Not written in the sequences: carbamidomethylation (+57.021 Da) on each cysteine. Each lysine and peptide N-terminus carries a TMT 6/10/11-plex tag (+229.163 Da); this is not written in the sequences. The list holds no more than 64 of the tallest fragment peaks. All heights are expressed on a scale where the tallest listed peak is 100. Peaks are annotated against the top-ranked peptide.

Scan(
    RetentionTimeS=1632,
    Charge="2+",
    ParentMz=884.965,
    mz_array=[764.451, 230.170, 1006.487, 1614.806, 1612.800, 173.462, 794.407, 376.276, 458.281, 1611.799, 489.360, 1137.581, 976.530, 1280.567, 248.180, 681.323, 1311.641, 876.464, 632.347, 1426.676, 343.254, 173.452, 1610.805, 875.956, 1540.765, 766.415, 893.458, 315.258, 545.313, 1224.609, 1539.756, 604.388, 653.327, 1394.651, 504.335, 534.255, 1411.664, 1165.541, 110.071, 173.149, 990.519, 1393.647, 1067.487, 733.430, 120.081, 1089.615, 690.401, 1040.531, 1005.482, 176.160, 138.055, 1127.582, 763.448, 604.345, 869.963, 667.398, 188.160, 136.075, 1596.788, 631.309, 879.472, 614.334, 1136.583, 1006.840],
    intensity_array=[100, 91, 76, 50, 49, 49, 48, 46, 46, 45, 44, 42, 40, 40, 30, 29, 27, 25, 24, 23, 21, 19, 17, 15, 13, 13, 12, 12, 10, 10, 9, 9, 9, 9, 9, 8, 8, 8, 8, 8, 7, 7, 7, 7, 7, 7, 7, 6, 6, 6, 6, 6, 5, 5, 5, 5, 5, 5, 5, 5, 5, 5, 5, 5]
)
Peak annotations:
y1 +K	376.276
y2 +L	489.360
y3 +D	604.388
y4 +E	733.430
y5 +C	893.458
y6 +F	1040.531
y7 +P	1137.581
y8 +S	1224.609
y9 +S	1311.641
y10 +D	1426.676
b1 +I	343.254
b2 +D	458.281
b3 +S	545.313
b4 +S	632.347
b6 +PF	876.464
b8 +CE	1165.541
b9 +D	1280.567
b10 +L	1393.647
b4-H2O	614.334
a1	315.258
parent-H2O^2+	875.956
imm(F)	120.081
cleaved tag	230.170
b10 iso1	1394.651
Possible peptides:
- IDSSPFCEDLK (0.99)
Mods: only the fixed ones | Chemical formula: C72[13C]8H127N15[15N]2O25S | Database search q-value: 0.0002

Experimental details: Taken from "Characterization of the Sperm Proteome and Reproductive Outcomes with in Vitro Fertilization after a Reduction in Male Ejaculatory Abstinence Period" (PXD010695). Sample organism: Homo sapiens. The peptides result from digestion with trypsin. The spectra come from Orbitrap Fusion, and fragmentation was by HCD.